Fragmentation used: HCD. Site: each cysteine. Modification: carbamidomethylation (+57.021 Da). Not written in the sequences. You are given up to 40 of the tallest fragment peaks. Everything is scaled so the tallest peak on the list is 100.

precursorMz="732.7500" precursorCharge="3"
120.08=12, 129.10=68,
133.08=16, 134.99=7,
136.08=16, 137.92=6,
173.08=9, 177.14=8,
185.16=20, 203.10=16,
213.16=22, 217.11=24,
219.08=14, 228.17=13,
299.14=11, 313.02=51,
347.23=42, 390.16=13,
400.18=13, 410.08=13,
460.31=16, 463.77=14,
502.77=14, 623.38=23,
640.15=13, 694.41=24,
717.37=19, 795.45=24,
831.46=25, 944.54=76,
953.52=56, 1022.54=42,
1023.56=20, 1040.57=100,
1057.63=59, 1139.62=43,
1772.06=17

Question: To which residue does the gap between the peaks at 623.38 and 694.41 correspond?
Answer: It works out to 71.03, which fits alanine (A) (residue mass 71.04).

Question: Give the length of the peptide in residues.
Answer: Its length is 20 residues.

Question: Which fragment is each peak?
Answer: y3 at 347.23; y4 at 460.31; y5 at 623.38; y6 at 694.41; y7 at 795.45; y9 at 953.52; y10 at 1040.57; y11 at 1139.62; b2 at 228.17; b7 at 831.46; b8 at 944.54; b9 at 1057.63; y1-H2O at 129.10; y10-H2O at 1022.54; b8-H2O++ at 463.77; internal LV-CO at 185.16; internal TT at 203.10; internal LV at 213.16; internal PEY at 390.16; imm Y at 136.08

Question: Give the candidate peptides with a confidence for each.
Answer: {"VKPEYLTLLVSGTTAYISLK": "90%"}

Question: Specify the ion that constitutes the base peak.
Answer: The ion y10 accounts for m/z 1040.57: the last 10 residues (SGTTAYISLK), charge 1+.

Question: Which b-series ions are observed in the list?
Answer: b2, b7, b8 and b9.

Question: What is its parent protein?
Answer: Prostaglandin reductase 3 (PTGR3, Q8N4Q0), residues 146 to 165.

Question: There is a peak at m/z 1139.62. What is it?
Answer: At m/z 1139.62 the ion is y11, which denotes the last 11 residues (VSGTTAYISLK), charge 1+.